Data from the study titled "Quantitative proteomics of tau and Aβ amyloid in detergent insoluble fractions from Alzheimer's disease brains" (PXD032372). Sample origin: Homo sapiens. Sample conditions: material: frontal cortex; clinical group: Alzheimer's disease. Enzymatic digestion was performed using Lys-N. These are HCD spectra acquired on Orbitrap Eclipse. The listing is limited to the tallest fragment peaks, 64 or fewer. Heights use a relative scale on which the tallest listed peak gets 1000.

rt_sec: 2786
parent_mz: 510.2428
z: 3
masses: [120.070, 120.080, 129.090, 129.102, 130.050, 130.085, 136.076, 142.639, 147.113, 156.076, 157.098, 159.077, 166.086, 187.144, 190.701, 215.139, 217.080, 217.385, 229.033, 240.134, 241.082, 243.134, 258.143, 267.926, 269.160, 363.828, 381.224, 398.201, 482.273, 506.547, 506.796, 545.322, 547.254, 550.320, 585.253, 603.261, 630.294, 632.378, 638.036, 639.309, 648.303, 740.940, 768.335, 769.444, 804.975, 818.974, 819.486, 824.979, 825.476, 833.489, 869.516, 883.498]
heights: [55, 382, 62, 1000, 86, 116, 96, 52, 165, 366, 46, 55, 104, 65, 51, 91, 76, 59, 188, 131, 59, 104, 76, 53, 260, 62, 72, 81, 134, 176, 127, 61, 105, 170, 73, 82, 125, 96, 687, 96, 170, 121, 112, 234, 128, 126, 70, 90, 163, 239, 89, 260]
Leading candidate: KADTMTLEEKSEF, 90%
PTMs: none
Molecular formula: C65H105N15O25S
Backbone bonds with an ion: 4 of 12
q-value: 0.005
Protein match: Neuronal-specific septin-3 (SEPTIN3, Q9UH03)
Protein positions: 208-220
Organism: Homo sapiens
Neutral mass: 1527.707 Da
Residues whose order the peaks leave open: K1-M5, E8-E12
Ion assignments:
m/z 166.086: y1
m/z 768.335: y6
m/z 547.254: b5
m/z 648.303: b6
m/z 398.201: b4-H2O
m/z 630.294: b6-H2O
m/z 120.080: F immonium